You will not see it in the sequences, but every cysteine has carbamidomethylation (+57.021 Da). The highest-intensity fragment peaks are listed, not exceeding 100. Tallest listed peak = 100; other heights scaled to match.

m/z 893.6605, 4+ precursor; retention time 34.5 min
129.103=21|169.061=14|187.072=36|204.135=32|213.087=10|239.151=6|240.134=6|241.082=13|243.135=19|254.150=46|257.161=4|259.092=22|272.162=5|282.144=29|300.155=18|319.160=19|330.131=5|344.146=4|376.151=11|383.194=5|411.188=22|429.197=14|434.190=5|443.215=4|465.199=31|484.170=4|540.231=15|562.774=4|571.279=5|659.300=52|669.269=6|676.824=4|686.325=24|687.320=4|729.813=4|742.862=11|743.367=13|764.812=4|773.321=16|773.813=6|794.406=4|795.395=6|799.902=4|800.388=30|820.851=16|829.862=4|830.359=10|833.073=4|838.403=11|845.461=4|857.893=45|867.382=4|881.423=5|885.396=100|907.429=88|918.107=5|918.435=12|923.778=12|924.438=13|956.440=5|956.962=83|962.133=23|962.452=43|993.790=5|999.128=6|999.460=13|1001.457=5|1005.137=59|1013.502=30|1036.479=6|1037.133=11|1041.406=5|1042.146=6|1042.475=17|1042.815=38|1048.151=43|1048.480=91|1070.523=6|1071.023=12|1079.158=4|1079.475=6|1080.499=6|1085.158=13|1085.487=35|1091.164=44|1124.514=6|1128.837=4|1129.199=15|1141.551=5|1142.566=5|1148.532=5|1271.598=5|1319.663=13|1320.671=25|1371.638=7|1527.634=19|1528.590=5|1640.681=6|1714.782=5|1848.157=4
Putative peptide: EGIEEEDQEEDKNIVVDDITEQKPEPQDDGK with an M+1 precursor
ID confidence: probable, 90%
Could also be: none in contention
Formula: C147H232N38O65; Monoisotopic mass: 3569.6017 Da; Explained intensity: 71%; Backbone bonds with an ion: 21 of 30; Protein: Ribosomal biogenesis protein LAS1L (LAS1L, Q9Y4W2); Location: 204-234; Taxon: Homo sapiens; Neutral mass: 3570.613 Da (M+1 peak)
Fragment annotation: y1-H2O+ = 129.103, b2-H2O+ = 169.061, b2+ = 187.072, y2+ = 204.135, int EE-H2O = 241.082, int IE = 243.135, int QK = 257.161, int EE = 259.092, a3+ = 272.162, b3-H2O+ = 282.144, b3+ = 300.155, y3+ = 319.160, int VDD = 330.131, int DDI = 344.146, b4-H2O+ = 411.188, b4+ = 429.197, y4+ = 434.190, int VDDI = 443.215, b5-H2O+ = 540.231, y10-NH3++ = 562.774, y10++ = 571.279, y6+ = 659.300, b6-H2O+ = 669.269, y12++ = 686.325, y13++ = 742.862, y13++ iso1 = 743.367, b13-NH3++ = 764.812, b13++ = 773.321, y14++ = 800.388, b14-H2O++ = 820.851, b14++ = 829.862, b14++ iso1 = 830.359, y15++ = 857.893, y8-H2O+ = 867.382, y8+ = 885.396, y16++ = 907.429, y24+++ = 923.778, y17++ = 956.962, y25+++ = 962.133, y26+++ = 1005.137, y9+ = 1013.502, b9-H2O+ = 1041.406, y27+++ = 1048.151, y27+++ iso1 = 1048.480, y19++ = 1070.523, y19++ iso1 = 1071.023, y28+++ = 1091.164, y10-NH3+ = 1124.514, y29+++ = 1128.837, y10+ = 1141.551, y12+ = 1371.638, b13-H2O+ = 1527.634, b13-NH3+ = 1528.590, b14-H2O+ = 1640.681, y15+ = 1714.782

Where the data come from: Sample origin: Homo sapiens. Digestion enzyme: trypsin. Note that fragmentation was by HCD.